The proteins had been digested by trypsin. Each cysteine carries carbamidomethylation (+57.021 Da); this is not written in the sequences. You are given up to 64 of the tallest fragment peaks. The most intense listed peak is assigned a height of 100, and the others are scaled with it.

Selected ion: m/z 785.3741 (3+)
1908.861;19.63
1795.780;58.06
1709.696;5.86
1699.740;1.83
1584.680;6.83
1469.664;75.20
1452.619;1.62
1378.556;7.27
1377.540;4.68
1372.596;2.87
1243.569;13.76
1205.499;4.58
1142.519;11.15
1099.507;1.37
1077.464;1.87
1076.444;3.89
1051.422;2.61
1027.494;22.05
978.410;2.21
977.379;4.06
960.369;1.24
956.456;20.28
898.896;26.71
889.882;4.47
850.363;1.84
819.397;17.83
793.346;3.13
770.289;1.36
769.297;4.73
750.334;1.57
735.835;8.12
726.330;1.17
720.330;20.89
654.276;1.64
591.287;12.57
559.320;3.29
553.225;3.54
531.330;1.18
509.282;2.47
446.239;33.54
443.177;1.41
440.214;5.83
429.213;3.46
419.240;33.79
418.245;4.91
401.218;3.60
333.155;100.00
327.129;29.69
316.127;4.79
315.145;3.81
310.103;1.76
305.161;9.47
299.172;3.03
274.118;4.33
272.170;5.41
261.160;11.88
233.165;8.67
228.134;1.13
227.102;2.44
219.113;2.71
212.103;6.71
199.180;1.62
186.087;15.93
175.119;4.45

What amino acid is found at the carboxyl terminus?
Arginine [R].

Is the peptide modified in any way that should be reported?
No, nothing to report.

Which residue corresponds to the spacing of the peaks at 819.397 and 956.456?
The difference is 137.059, which corresponds to histidine (H), residue mass 137.059.

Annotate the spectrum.
175.119: y1 +R, 272.170: y2 +P, 419.240: y3 +F, 591.287: y5 +GD, 720.330: y6 +E, 819.397: y7 +V, 956.456: y8 +H, 1027.494: y9 +A, 1142.519: y10 +D, 1243.569: y11 +T, 1469.664: y13 +PE, 1584.680: y14 +D, 1795.780: y16 +PN, 1908.861: y17 +I, 186.087: b2 +NA, 333.155: b3 +F, 446.239: b4 +I, 559.320: b5 +I, 726.330: y13-H2O 2+, 889.882: y16-NH3 2+, 315.145: b3-H2O, 316.127: b3-NH3, 429.213: b4-NH3, 305.161: a3, 418.245: a4, 531.330: a5, 212.103: int PN, 219.113: int AF, 227.102: int PE, 233.165: int FI-CO, 261.160: int FI, 327.129: int PND, 440.214: int IPND, 443.177: int DPET, 553.225: int PNDPE, 654.276: int PNDPET

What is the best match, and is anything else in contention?
NAFIIPNDPETDAHVEGDFPR
Confidence in the match: firm, 99%
Not ruled out: n/a